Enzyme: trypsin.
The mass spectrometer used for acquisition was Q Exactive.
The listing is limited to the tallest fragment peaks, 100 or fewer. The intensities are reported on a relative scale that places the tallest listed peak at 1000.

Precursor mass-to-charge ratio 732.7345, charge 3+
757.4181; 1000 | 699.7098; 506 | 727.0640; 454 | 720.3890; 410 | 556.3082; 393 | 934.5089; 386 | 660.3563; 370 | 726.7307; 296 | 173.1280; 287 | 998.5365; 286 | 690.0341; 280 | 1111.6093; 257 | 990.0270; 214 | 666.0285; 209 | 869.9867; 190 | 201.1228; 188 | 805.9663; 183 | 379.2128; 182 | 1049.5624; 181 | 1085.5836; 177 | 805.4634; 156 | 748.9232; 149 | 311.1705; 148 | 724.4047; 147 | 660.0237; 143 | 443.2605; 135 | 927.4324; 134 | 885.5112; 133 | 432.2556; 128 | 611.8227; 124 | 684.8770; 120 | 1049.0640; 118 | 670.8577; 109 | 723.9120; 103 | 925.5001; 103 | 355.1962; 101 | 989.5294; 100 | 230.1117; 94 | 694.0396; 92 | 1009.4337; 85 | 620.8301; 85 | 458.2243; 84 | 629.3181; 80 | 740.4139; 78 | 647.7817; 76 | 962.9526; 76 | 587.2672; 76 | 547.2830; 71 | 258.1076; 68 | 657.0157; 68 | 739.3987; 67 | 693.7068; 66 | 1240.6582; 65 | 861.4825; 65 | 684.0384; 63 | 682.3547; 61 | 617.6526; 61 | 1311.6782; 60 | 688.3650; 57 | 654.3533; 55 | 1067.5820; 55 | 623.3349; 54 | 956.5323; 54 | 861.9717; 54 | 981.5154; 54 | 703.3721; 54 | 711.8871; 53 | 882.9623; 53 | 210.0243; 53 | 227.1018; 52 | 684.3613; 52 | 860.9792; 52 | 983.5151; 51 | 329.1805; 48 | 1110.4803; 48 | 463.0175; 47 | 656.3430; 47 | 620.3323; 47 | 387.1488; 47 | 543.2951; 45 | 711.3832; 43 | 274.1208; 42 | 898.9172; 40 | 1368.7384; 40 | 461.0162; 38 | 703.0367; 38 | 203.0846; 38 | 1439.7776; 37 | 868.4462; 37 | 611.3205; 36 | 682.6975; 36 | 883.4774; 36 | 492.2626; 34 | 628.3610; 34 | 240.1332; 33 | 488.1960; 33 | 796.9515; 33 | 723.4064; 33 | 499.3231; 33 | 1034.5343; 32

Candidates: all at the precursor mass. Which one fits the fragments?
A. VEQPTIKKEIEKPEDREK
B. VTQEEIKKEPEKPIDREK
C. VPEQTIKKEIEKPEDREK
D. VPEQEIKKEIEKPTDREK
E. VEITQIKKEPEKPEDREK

The answer is VTQEEIKKEPEKPIDREK, option B. How many b and y ions does each candidate match? 4 for A, 29 for B, 4 for C, 4 for D and 4 for E.

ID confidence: firm, 99%
Identified fragments:
| m/z | ion |
|---|---|
| 432.2556 | y3 +REK |
| 547.2830 | y4 +D |
| 757.4181 | y6 +PI |
| 379.2128 | y6^2+ |
| 885.5112 | y7 +K |
| 443.2605 | y7^2+ |
| 1111.6093 | y9 +PE |
| 556.3082 | y9^2+ |
| 1240.6582 | y10 +E |
| 620.8301 | y10^2+ |
| 1368.7384 | y11 +K |
| 684.8770 | y11^2+ |
| 748.9232 | y12^2+ +K |
| 805.4634 | y13^2+ +I |
| 869.9867 | y14^2+ +E |
| 934.5089 | y15^2+ +E |
| 998.5365 | y16^2+ +Q |
| 666.0285 | y16^3+ |
| 1049.0640 | y17^2+ +T |
| 699.7098 | y17^3+ |
| 201.1228 | b2 +VT |
| 329.1805 | b3 +Q |
| 458.2243 | b4 +E |
| 587.2672 | b5 +E |
| 956.5323 | b8 +IKK |
| 1085.5836 | b9 +E |
| 543.2951 | b9^2+ |
| 1311.6782 | b11 +PE |
| 656.3430 | b11^2+ |
| 1439.7776 | b12 +K |
| 720.3890 | b12^2+ |
| 611.8227 | y10-18^2+ |
| 740.4139 | y12-17^2+ |
| 796.9515 | y13-17^2+ |
| 860.9792 | y14-18^2+ |
| 925.5001 | y15-18^2+ |
| 989.5294 | y16-18^2+ |
| 990.0270 | y16-17^2+ |
| 311.1705 | b3-18 |
| 711.3832 | b12-18^2+ |
| 173.1280 | a2 |
| 726.7307 | prec-18^3+ |
| 727.0640 | prec-17^3+ |
| 227.1018 | int EP |
| 230.1117 | int TQ |
| 258.1076 | int QE |
| 355.1962 | int KEP |
| 387.1488 | int QEE |
| 488.1960 | int TQEE |
| 499.3231 | int EIKK |
| 711.8871 | b12-18^2+ isotope |
| 805.9663 | y13^2+ isotope |
| 861.4825 | y14-18^2+ isotope |
| 1049.5624 | y17^2+ isotope |